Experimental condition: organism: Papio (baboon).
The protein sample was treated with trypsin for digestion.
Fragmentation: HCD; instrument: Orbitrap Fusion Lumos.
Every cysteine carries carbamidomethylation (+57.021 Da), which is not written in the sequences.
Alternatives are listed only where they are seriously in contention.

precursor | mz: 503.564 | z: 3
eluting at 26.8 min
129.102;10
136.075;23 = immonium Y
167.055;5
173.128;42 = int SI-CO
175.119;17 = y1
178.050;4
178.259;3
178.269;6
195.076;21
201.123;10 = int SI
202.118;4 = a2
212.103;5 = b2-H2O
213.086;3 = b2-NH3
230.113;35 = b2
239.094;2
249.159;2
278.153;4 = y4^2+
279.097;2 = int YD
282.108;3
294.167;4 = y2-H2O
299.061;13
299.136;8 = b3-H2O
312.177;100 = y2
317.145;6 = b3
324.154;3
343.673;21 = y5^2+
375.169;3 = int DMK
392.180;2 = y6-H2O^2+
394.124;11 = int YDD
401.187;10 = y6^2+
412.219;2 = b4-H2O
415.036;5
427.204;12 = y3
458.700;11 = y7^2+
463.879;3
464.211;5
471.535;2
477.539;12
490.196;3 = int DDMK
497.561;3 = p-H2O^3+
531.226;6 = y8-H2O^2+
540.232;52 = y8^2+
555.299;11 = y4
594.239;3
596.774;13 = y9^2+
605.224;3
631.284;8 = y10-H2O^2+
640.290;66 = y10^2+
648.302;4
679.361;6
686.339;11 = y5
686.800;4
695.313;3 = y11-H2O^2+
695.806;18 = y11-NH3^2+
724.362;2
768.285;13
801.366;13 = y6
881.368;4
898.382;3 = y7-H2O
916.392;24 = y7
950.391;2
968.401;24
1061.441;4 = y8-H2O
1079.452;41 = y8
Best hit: TQSIYDDMKN[Deamidated]HR [0.99]
Modified residues: deamidation on N10; Molecular formula: C62H97N19O23S; Explained intensity: 79%; Backbone bonds with an ion: 10 of 11; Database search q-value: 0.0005; Measured neutral mass: 1507.670 Da; Residues the ladder does not order: T1-Q2